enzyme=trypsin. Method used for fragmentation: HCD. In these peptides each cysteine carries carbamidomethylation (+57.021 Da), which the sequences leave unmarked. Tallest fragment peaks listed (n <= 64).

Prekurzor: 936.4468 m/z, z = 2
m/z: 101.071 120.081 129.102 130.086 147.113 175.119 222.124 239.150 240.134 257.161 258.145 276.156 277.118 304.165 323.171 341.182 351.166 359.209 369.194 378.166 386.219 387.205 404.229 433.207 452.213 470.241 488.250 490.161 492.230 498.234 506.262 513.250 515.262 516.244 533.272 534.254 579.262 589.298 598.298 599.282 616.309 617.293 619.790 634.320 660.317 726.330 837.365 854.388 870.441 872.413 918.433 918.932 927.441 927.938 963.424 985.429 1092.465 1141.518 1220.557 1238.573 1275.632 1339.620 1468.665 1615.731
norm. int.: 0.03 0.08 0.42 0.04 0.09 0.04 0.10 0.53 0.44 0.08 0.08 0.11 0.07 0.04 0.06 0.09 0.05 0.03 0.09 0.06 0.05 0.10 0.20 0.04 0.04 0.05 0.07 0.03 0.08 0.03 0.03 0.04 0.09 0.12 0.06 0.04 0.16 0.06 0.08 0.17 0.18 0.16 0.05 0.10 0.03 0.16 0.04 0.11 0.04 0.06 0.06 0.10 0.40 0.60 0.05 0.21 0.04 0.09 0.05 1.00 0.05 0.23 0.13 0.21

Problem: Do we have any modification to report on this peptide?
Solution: No, none to report.

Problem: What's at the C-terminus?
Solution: K = lysine.

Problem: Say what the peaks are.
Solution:
m/z 101.07: a1
m/z 120.08: imm(F)
m/z 129.10: y1-H2O
m/z 130.09: y1-NH3
m/z 147.11: y1
m/z 239.15: b2-H2O
m/z 240.13: b2-NH3
m/z 257.16: b2
m/z 258.15: y2-H2O
m/z 276.16: y2
m/z 277.12: internal FE
m/z 378.17: internal FET
m/z 386.22: b3-H2O
m/z 387.21: b3-NH3
m/z 404.23: b3
m/z 492.23: y4
m/z 506.26: internal KFET
m/z 513.25: internal PGVMQ
m/z 515.26: b4-H2O
m/z 516.24: b4-NH3
m/z 533.27: b4
m/z 579.26: y5
m/z 616.31: b5-H2O
m/z 617.29: b5-NH3
m/z 619.79: y11(2+)
m/z 634.32: b5
m/z 660.32: internal PGVMQF
m/z 726.33: y6
m/z 837.37: y7-NH3
m/z 854.39: y7
m/z 870.44: b8-NH3
m/z 872.41: y15(2+)
m/z 927.44: precursor-H2O(2+)
m/z 927.94: precursor-NH3(2+)
m/z 985.43: y8
m/z 1141.52: y10
m/z 1220.56: y11-H2O
m/z 1238.57: y11
m/z 1339.62: y12
m/z 1468.67: y13
m/z 1615.73: y14

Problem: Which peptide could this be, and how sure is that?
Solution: QKFETPGVMQFSSEEK 0.99

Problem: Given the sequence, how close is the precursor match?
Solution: Theory gives m/z 936.4458; the error is then +1.0 ppm.